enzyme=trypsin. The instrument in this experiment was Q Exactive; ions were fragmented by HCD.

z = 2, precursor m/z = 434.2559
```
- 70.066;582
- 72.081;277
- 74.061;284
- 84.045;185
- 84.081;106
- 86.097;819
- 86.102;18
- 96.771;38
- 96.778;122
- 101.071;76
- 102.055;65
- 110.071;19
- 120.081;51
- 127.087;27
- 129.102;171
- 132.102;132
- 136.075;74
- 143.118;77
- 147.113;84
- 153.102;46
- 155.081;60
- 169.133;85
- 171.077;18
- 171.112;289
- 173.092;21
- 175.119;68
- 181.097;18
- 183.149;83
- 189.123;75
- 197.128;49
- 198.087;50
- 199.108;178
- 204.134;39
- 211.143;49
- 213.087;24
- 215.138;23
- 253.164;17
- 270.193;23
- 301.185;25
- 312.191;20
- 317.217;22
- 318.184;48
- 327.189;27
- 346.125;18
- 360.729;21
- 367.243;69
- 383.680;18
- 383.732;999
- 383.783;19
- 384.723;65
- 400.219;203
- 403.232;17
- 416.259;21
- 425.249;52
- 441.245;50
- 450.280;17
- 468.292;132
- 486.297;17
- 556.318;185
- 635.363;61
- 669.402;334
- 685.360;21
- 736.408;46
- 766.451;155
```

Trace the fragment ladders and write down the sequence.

From precursor m/z 434.2559 and charge 2+, the neutral mass comes to 866.497 Da.

y ions in order from the C-terminus, measured from water plus a proton (19.018):
y1 132.102: +113.084 = L/I
y2 189.123: +57.021 = G
y 400.219: +211.096 = a gap that could be N + P
y 556.318: +156.099 = R
y 669.402: +113.084 = L/I
y 766.451: +97.049 = P
Delta (MH+ - last y): 101.05 = T

b series, N-terminal residue first, counted from a proton (1.007):
b2 199.108: +198.101 = a gap that could be P + T
b3 312.191: +113.083 = L/I
b4 468.292: +156.101 = R
b 736.408: +268.116 = a gap that could be H + M
Step from the final b ion to the whole peptide (MH+ - H2O): 113.09 = L/I

That gives TPLR<211.096>GL; these steps do not settle the rest. L is written for L/I.

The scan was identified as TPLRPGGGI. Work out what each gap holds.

211.096 = PGG (calculated 211.096)
Its calculated mass is 866.497 Da, and the precursor gives 866.497.

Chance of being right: 99%
Marked peaks: 70.066 -> imm. P | 74.061 -> a1 | 86.097 -> imm. L/I | 127.087 -> internal PG-CO | 132.102 -> y1 | 155.081 -> internal PG | 171.112 -> a2 | 181.097 -> b2-H2O | 183.149 -> internal PL-CO | 189.123 -> y2 | 199.108 -> b2 | 211.143 -> internal PL | 270.193 -> internal LR | 312.191 -> b3 | 367.243 -> internal PLR | 383.732 -> y8 2+ | 400.219 -> y5 | 425.249 -> precursor-H2O 2+ | 450.280 -> b4-H2O | 468.292 -> b4 | 556.318 -> y6 | 669.402 -> y7 | 736.408 -> b8 | 766.451 -> y8